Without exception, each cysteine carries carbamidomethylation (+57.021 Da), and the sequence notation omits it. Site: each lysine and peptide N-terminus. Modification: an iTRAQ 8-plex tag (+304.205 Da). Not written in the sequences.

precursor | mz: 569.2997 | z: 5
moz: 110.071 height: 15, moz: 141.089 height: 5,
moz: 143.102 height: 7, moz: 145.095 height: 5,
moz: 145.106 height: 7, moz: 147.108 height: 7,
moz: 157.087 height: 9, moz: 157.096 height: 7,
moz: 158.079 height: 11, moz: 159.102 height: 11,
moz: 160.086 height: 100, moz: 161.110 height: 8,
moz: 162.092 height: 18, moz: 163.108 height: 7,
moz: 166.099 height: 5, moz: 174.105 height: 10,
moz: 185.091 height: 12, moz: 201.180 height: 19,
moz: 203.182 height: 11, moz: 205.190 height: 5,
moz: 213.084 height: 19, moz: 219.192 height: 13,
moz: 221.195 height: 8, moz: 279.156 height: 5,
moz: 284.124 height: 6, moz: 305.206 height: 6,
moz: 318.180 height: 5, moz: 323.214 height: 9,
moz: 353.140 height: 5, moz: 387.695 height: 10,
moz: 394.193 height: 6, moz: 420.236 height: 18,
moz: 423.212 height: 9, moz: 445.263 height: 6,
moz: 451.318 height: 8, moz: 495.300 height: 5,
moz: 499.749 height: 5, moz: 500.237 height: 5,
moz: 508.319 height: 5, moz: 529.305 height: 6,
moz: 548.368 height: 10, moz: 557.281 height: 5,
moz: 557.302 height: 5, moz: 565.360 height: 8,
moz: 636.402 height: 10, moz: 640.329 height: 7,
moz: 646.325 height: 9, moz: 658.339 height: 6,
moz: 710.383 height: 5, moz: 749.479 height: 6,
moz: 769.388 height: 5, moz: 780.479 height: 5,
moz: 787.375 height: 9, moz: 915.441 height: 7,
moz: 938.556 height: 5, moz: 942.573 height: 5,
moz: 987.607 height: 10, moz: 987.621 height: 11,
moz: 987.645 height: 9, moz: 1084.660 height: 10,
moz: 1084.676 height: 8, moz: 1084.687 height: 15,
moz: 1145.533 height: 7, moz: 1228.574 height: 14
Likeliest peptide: DHTEQTETAPDASAPPSVRPK
Confidence: secure, 99%
Calculated monoisotopic mass: 2841.4718 Da
Mass error: -3.4 ppm
Explained intensity: 26%
Bonds covered: 10 of 20
Species: Mus musculus
Observed mass: 2841.462 Da
Residues whose order the peaks leave open: T6-E7, T8-A14, P16-R19
Ions assigned:
immonium H	110.071
b2^2+	279.156
internal-APD	284.124
b4^2+	394.193
b1	420.236
y1	451.318
b6-H2O^2+	499.749
b6-NH3^2+	500.237
a2	529.305
y2	548.368
b2	557.302
b3-H2O	640.329
b3	658.339
b4-H2O	769.388
b4	787.375
b5	915.441
y6	987.621
y7	1084.676
b7	1145.533
b8-H2O	1228.574

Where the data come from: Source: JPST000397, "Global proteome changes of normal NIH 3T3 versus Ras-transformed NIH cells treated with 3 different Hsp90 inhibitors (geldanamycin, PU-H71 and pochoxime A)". Taxonomy: Mus musculus. Cell pellets after 24 h inhibitor or DMSO treatment; tryptic digestion, iTRAQ 8-plex labelling, peptide fractionation, LC-MS/MS on TripleTOF 5600, quantification with ProteinPilot. Recorded for this sample: material: cultured fibroblast cells; time: 24 h treatment; medium: DMEM with 10% fetal bovine serum; mixed in run: normal NIH-3T3 and Ras-transformed NIH-3T3 cells treated with vehicle (DMSO), geldanamycin, PU-H71 or pochoxime A. The digestion used trypsin. Mass spectrometer: TripleTOF 5600.